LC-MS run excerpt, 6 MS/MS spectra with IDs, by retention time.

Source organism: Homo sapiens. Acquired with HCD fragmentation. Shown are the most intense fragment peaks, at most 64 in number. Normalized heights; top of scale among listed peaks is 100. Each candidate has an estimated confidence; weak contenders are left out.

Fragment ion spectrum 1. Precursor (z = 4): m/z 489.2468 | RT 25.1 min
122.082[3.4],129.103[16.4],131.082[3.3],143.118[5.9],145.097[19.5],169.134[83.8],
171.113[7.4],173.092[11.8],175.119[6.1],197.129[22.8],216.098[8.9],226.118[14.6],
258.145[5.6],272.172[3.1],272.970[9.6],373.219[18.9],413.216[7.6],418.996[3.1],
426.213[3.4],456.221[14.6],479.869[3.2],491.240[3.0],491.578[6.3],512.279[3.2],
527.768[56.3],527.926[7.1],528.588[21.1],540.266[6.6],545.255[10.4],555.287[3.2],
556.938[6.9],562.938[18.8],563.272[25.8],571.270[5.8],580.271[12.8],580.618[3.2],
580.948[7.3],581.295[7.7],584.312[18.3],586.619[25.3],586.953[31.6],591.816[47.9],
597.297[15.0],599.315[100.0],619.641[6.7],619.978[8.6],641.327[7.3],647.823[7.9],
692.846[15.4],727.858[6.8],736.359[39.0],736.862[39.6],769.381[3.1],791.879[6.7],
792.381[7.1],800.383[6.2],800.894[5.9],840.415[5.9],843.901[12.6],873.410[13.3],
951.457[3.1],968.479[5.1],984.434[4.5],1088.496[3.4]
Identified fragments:
* 175.119 = y1
* 272.172 = y2
* 373.219 = y3
* 599.315 = y5
* 527.768 = y9²⁺
* 591.816 = y10²⁺
* 692.846 = y12²⁺
* 736.359 = y13²⁺
* 491.240 = y13³⁺
* 800.383 = y14²⁺
* 843.901 = y15²⁺
* 562.938 = y15³⁺
* 586.619 = y16³⁺
* 619.641 = y17³⁺
* 197.129 = b2
* 527.926 = b15³⁺
* 791.879 = y14-NH3²⁺
* 169.134 = a2
* 143.118 = int VA-CO
* 171.113 = int VA
* 216.098 = int SQ
* 258.145 = int VAS
* 456.221 = int PSRD
* 563.272 = y15³⁺ isotope
* 586.953 = y16³⁺ isotope
* 619.978 = y17³⁺ isotope
* 736.862 = y13²⁺ isotope
* 792.381 = y14-NH3²⁺ isotope
Likeliest peptide: PVASQSSDKPSRDPETPR, 0.99
Mass error: +1.5 ppm
Precursor neutral mass: 1952.958 Da

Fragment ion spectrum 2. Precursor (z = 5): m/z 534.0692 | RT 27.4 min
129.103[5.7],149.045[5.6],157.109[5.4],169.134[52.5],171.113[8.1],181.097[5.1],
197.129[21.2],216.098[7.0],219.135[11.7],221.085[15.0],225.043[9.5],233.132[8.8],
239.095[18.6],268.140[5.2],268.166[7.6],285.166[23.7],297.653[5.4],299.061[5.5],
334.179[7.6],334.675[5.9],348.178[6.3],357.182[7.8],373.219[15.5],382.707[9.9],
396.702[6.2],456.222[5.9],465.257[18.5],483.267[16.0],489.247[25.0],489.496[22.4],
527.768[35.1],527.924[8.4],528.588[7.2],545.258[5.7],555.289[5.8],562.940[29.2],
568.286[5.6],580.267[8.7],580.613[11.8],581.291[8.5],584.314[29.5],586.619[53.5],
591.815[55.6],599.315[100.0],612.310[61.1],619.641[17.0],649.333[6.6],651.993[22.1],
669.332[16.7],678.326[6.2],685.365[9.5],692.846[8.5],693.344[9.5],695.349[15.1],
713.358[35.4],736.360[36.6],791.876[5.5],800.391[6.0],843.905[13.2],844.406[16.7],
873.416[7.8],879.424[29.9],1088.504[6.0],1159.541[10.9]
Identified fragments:
* 373.219 = y3
* 599.315 = y5
* 527.768 = y9²⁺
* 591.815 = y10²⁺
* 649.333 = y11²⁺
* 692.846 = y12²⁺
* 736.360 = y13²⁺
* 800.391 = y14²⁺
* 843.905 = y15²⁺
* 562.940 = y15³⁺
* 879.424 = y16²⁺
* 586.619 = y16³⁺
* 619.641 = y17³⁺
* 651.993 = y18³⁺
* 285.166 = b2
* 483.267 = b4
* 612.310 = b5
* 713.358 = b6
* 357.182 = b6²⁺
* 157.109 = y1-H2O
* 791.876 = y14-NH3²⁺
* 268.140 = b2-NH3
* 465.257 = b4-H2O
* 233.132 = b4-H2O²⁺
* 297.653 = b5-H2O²⁺
* 695.349 = b6-H2O
* 348.178 = b6-H2O²⁺
* 396.702 = b7-H2O²⁺
* 584.314 = a5
* 685.365 = a6
* 169.134 = int PV-CO
* 171.113 = int VA
* 197.129 = int PV
* 216.098 = int SQ
* 268.166 = int PVA
* 456.222 = int PSRD
* 693.344 = y12²⁺ isotope
* 844.406 = y15²⁺ isotope
Likeliest peptide: RQPTETPVASQSSDKPSRDPETPR, 0.99
Mass error: +1.5 ppm
Precursor neutral mass: 2665.310 Da

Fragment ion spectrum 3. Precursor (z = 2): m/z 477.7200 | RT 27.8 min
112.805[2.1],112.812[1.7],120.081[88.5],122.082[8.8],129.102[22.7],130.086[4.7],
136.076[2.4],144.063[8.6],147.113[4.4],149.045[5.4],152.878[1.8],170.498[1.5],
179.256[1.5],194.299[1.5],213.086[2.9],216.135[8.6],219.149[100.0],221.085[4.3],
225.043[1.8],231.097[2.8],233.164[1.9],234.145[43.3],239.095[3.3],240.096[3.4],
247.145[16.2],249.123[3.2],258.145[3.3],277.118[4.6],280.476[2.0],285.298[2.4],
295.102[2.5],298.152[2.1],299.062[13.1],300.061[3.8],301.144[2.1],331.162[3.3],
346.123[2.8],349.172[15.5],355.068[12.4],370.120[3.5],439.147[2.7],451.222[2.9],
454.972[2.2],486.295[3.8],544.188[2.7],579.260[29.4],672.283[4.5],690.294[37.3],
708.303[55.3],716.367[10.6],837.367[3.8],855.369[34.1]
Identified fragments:
* 147.113 = y1
* 234.145 = y2
* 349.172 = y3
* 579.260 = y5
* 708.303 = y6
* 855.369 = y7
* 247.145 = b2
* 129.102 = y1-H2O
* 130.086 = y1-NH3
* 216.135 = y2-H2O
* 331.162 = y3-H2O
* 231.097 = y4-NH3²⁺
* 690.294 = y6-H2O
* 837.367 = y7-H2O
* 219.149 = a2
* 249.123 = int FE-CO
* 277.118 = int FE
* 346.123 = int TED
* 120.081 = immonium F
Likeliest peptide: VFETEDSK, 0.90
Mass error: -9.2 ppm
Precursor neutral mass: 953.425 Da

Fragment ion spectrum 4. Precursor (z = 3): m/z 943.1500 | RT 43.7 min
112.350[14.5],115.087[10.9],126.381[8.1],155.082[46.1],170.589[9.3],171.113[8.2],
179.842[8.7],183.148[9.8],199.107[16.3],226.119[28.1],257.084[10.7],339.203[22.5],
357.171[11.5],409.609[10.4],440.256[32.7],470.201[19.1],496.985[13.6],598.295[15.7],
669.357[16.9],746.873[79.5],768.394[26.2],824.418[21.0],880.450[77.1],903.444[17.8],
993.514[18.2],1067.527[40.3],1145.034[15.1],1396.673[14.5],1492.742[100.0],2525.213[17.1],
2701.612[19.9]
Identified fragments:
* 470.201 = y4
* 598.295 = y5
* 768.394 = y7
* 1492.742 = y14
* 746.873 = y14²⁺
* 880.450 = y17²⁺
* 199.107 = b2
* 440.256 = b4
* 1067.527 = b10
* 993.514 = y9-NH3
* 824.418 = b8-H2O
* 171.113 = a2
* 155.082 = int PG
* 226.119 = int PQ
* 339.203 = int PIQ
Likeliest peptide: TPIQVESSPQPGLPAGEQLEGLKHAQD at M+1, 0.90
Precursor neutral mass: 2826.428 Da (M+1 peak)

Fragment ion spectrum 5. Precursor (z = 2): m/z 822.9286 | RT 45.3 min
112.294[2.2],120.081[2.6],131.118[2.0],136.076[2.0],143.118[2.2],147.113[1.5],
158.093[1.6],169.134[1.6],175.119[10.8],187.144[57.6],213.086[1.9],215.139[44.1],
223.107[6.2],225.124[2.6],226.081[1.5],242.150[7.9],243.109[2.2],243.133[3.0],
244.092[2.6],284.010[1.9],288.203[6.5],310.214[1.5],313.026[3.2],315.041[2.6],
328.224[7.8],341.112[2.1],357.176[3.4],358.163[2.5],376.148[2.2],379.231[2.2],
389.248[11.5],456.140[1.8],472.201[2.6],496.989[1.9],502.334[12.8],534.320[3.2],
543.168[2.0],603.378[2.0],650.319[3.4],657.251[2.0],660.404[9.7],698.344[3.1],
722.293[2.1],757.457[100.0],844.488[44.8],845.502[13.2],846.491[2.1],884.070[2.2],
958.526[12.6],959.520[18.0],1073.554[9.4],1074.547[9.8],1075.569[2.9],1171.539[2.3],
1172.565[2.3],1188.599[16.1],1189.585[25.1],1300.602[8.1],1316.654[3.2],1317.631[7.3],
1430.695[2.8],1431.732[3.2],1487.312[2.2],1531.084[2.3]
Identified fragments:
* 175.119 = y1
* 288.203 = y2
* 389.248 = y3
* 502.334 = y4
* 603.378 = y5
* 660.404 = y6
* 757.457 = y7
* 379.231 = y7²⁺
* 844.488 = y8
* 959.520 = y9
* 1074.547 = y10
* 1317.631 = y12
* 1430.695 = y13
* 215.139 = b2
* 328.224 = b3
* 158.093 = y1-NH3
* 1300.602 = y12-NH3
* 650.319 = y12-H2O²⁺
* 310.214 = b3-H2O
* 187.144 = a2
* 242.150 = int LQ
* 244.092 = int QD
* 357.176 = int LQD
* 472.201 = int LQDD
Likeliest peptide: TILQDDN[Deamidated]SPGTLTLR, 0.90; or TILQ[Deamidated]DDNSPGTLTLR, 0.10
The doubt is over which residue is modified.
Mass error: +3.7 ppm
Precursor neutral mass: 1643.843 Da

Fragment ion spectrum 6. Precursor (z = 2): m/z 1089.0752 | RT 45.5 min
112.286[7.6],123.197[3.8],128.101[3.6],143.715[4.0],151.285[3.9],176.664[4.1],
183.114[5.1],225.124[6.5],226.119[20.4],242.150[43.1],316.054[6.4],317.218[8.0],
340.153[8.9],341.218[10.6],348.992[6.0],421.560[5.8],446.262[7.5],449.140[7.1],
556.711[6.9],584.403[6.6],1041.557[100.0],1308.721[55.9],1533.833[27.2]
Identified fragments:
* 317.218 = y3
* 446.262 = y4
* 1041.557 = y10
* 1308.721 = y13
* 1533.833 = y15
* 242.150 = b2
* 341.218 = b3
* 225.124 = b2-NH3
* 226.119 = int PQ
Likeliest peptide: IQVESSPQPGLPAGEQLEGLK, 0.90
Mass error: -0.8 ppm
Precursor neutral mass: 2176.136 Da